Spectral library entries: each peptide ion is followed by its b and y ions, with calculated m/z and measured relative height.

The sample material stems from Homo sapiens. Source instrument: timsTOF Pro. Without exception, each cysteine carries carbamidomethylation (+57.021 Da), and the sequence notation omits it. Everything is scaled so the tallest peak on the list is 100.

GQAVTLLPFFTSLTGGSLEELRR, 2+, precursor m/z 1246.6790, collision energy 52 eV
{573.3467, 100} [y4]
{257.1244, 85} [b3]
{683.4086, 54} [b7]
{702.3893, 18} [y5]
{570.3246, 15} [b6]
{959.5269, 14} [y8]
{444.3041, 13} [y3]

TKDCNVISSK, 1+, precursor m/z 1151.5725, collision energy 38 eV
{434.2609, 100} [y4]
{718.3188, 40} [b6]
{1005.4670, 28} [b9]
{918.4349, 27} [b8]
{831.4029, 17} [b7]

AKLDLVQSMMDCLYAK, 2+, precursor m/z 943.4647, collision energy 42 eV
{381.2133, 100} [y3]
{218.1499, 68} [y2]
{640.4028, 60} [b6]
{855.4935, 54} [b8]
{986.5339, 54} [b9]
{900.3954, 52} [y7]
{313.2234, 48} [b3]
{428.2504, 44} [b4]
{768.4614, 41} [b7]
{654.3279, 39} [y5]
{1345.5948, 29} [y11]
{541.3344, 28} [b5]
{494.2973, 26} [y4]
{1118.4679, 21} [y9]
{769.3549, 13} [y6]
{1246.5265, 13} [y10]
{1117.5745, 12} [b10]
{1232.6013, 11} [b11]

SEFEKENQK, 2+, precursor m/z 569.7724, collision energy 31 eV
{217.0819, 100} [b2]
{775.3945, 84} [y6]
{646.3519, 78} [y5]
{1051.5055, 76} [y8]
{922.4629, 71} [y7]
{389.2143, 70} [y3]
{518.2569, 70} [y4]
{275.1714, 64} [y2]
{493.1929, 52} [b4]
{364.1503, 43} [b3]
{864.3734, 30} [b7]
{750.3304, 13} [b6]